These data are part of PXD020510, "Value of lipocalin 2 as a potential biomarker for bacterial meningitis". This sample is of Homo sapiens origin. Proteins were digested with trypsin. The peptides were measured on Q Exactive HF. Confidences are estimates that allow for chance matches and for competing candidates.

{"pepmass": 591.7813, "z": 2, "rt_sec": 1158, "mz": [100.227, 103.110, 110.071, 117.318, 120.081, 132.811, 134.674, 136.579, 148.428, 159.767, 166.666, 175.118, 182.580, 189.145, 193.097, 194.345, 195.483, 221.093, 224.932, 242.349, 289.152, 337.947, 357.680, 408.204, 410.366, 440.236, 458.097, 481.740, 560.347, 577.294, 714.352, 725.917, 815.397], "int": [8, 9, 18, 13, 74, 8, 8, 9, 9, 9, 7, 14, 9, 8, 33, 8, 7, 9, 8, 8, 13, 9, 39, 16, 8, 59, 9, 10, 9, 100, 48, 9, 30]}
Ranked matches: {"GYFTHHHQR": "99%"}
Calculated mass: 1181.5479 Da
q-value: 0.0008
Protein: ADAM DEC1 (ADAMDEC1, O15204)
Precursor neutral mass: 1181.548 Da
Order taken from the database: G1-Y2, H7-Q8
Peak identities:
* 110.071 = H immonium
* 120.081 = F immonium
* 175.118 = y1
* 193.097 = a2
* 221.093 = b2
* 289.152 = y4(2+)
* 357.680 = y5(2+)
* 408.204 = y6(2+)
* 440.236 = y3
* 481.740 = y7(2+)
* 577.294 = y4
* 714.352 = y5
* 815.397 = y6